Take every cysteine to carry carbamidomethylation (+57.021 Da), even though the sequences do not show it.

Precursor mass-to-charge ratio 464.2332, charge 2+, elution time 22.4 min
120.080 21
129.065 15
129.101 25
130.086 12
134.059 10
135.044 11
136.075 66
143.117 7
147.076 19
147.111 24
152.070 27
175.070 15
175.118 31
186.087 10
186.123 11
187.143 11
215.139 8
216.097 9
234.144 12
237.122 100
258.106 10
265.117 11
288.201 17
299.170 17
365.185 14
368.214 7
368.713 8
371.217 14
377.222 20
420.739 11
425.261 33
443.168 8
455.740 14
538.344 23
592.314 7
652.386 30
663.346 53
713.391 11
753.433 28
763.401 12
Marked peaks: y(1)-H2O+ 129.10; y(1)-NH3+ 130.09; imm. Y 136.08; y(1)+ 147.11; y(2)+ 234.14; a(2)+ 237.12; b(2)+ 265.12; internal ANI 299.17; y(3)+ 365.19; y(5)+ 592.31; y(6)+ 663.35
Peptide: TYANIMSK, probability 99%
Modifications: none | Chemical formula: C40H66N10O13S | Error: -1.4 ppm | Intensity explained: 43% | Cleavages seen: 5 of 7 | Neutral mass: 926.452 Da | Order taken from the database: T1-Y2, N4-I5

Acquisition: The analysed material came from Caenorhabditis elegans. Experimental condition: material: embryos; treatment: heat stress (26 °C); extract: GFP-Trap immunoprecipitation. The peptides result from digestion with trypsin. Instrument: Orbitrap Exploris 480, HCD.